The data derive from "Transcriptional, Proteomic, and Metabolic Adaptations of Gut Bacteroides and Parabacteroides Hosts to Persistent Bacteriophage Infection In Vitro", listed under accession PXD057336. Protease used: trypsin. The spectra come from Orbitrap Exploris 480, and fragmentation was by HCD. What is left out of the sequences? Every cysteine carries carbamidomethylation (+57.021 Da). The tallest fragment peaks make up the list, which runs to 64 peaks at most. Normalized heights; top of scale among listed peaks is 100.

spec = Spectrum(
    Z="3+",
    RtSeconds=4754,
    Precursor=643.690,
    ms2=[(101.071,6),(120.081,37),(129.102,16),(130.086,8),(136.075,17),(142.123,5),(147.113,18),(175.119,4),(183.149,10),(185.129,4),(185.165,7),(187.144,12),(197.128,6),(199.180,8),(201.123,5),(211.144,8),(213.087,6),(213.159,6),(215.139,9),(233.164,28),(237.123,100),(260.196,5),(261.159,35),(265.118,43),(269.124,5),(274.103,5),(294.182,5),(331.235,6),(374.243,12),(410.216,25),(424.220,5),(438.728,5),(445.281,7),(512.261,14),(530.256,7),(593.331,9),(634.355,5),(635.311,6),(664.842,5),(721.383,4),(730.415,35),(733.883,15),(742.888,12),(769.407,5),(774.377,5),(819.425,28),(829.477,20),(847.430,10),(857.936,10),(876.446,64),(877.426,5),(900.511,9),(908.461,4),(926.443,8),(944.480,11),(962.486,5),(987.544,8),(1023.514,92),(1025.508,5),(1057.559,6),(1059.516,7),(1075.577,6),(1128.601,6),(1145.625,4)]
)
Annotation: 120.081 -> F immonium, 129.102 -> y1-H2O, 130.086 -> y1-NH3, 147.113 -> y1, 233.164 -> a2, 260.196 -> y2, 261.159 -> b2, 269.124 -> internal-PGN, 331.235 -> y3, 374.243 -> b3, 445.281 -> b4, 730.415 -> y7, 733.883 -> y16-H2O++, 742.888 -> y16++, 769.407 -> y17-H2O++, 829.477 -> y8, 900.511 -> y9, 987.544 -> y10, 1145.625 -> y12
Shortlist:
#1 LFIAPGNAGTSAVGENVAIK, probability 0.90
PTMs: none
Intensity explained: 31%
From protein: Phosphoribosylamine--glycine ligase (purD, A0A414KYW1)
Residues whose order the peaks leave open: L1-F2, P5-A8, G9-T10, G14-V17
Another precursor seems to contribute: TYFGPEGELFK, 2+, precursor 644.32. Ions: 265.118 -> b2, 294.182 -> y2, 593.331 -> y5, 819.425 -> y7, 876.446 -> y8, 1023.514 -> y9